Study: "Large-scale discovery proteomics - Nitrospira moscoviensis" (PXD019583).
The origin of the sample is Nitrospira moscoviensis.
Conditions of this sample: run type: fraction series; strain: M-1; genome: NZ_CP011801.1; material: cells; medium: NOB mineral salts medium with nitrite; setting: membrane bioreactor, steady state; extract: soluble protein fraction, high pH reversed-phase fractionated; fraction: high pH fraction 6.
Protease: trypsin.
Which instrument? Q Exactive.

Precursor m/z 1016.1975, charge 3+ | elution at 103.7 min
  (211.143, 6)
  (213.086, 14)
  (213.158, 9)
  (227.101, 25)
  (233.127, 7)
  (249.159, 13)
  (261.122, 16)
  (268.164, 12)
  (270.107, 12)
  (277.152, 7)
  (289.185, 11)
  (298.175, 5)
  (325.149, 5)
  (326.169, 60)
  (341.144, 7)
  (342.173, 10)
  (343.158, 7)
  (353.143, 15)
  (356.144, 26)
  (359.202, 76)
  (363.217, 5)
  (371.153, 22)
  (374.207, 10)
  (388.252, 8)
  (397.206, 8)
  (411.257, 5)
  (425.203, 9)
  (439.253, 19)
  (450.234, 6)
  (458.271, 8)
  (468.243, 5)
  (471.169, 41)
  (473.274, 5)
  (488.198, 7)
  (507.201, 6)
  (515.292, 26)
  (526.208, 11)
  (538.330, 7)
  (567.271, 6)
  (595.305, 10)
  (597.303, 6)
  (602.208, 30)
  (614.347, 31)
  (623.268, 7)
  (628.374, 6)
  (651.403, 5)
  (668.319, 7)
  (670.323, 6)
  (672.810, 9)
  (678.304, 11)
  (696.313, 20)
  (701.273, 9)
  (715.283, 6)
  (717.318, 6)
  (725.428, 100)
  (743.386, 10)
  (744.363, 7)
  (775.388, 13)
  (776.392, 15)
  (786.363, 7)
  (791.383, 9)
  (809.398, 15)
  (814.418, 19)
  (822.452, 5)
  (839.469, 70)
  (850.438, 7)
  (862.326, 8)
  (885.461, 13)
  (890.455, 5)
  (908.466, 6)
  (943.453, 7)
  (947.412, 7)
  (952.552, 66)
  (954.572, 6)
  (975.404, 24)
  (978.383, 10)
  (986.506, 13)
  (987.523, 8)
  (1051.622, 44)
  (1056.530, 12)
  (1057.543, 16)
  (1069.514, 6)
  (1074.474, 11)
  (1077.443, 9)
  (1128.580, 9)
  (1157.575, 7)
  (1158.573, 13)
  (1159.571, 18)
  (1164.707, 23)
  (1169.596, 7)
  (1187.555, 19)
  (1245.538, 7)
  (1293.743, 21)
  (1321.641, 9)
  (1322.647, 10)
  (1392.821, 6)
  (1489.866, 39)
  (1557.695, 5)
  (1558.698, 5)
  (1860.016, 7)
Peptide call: VLPEEDMPYLPDGTPVEIVLNPLGVPSR
Estimated confidence: 0.99
PTMs: none
Molecular formula: C138H220N32O43S
Precursor error: -0.9 ppm
Share of listed intensity explained: 56%
Backbone bonds with an ion: 16 of 27
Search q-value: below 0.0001
Source protein: DNA-directed RNA polymerase subunit beta (rpoB, A0A0K2GAJ6)
Organism: Nitrospira moscoviensis
Identified fragments: 725.428: y(7), 359.202: y(3), 839.469: y(8), 952.552: y(9), 326.169: int LPD, 1051.622: y(10), 471.169: int PEED, 1489.866: y(14), 602.208: int PEEDM, 356.144: int PEE, 515.292: y(5), 1164.707: y(11), 371.153: int PDGT, 1293.743: y(12), 439.253: b(4), 1187.555: b(10), 1159.571: a(10), 268.164: int PLG, 270.107: int PDG, 1074.474: b(9), 374.207: int PYL, 342.173: y(3)-17, 213.158: b(2), 458.271: y(4), 1860.016: y(18), 567.271: int PDGTPV, 628.374: y(6), 1392.821: y(13), 822.452: y(8)-17, 1558.698: b(14) 13C, 298.175: int TPV, 363.217: y(7)^2, 1557.695: b(14), 411.257: a(4), 651.403: int PVEIVL